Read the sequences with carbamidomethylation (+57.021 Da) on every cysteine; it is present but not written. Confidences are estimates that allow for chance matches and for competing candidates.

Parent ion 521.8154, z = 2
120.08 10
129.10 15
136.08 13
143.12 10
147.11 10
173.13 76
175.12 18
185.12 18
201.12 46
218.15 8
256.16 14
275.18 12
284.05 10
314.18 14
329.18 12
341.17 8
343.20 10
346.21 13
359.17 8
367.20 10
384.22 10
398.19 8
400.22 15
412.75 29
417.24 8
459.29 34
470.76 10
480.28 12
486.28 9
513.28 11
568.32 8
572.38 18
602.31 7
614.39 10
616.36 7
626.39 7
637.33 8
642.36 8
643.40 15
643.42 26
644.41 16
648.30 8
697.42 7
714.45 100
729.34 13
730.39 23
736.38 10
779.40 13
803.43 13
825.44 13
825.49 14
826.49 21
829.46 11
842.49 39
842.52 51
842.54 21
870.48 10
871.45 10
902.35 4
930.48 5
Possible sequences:
  SLQAALLAQK | 99%
PTMs: none; Elemental formula: C46H83N13O14; Calculated mass: 1041.6182 Da; Precursor mass error: -1.9 ppm; Share of listed intensity explained: 46%; Bond coverage: 8 of 9; Observed mass: 1041.616 Da
Fragment ions: {"714.45": "y7+", "173.13": "a2+", "842.52": "y8+", "201.12": "b2+", "459.29": "y4+", "572.38": "y5+", "129.10": "y1-H2O+", "400.22": "b4+", "643.40": "y6+", "825.49": "y8-NH3+", "346.21": "y3+", "275.18": "y2+", "329.18": "b3+", "147.11": "y1+", "384.22": "internal LQAA", "697.42": "b7+", "626.39": "y6-NH3+"}

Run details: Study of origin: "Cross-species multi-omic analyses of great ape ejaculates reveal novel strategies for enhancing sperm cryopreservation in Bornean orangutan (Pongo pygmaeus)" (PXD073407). The study's record names Pan troglodytes and Pongo pygmaeus. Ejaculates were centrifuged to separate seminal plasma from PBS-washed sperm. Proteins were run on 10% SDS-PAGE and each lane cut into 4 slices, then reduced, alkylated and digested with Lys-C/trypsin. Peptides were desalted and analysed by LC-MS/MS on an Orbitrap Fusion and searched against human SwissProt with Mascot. Recorded for this sample: material: sperm cells. Protease for the digest: trypsin. Measurements were performed with Orbitrap Fusion as the instrument.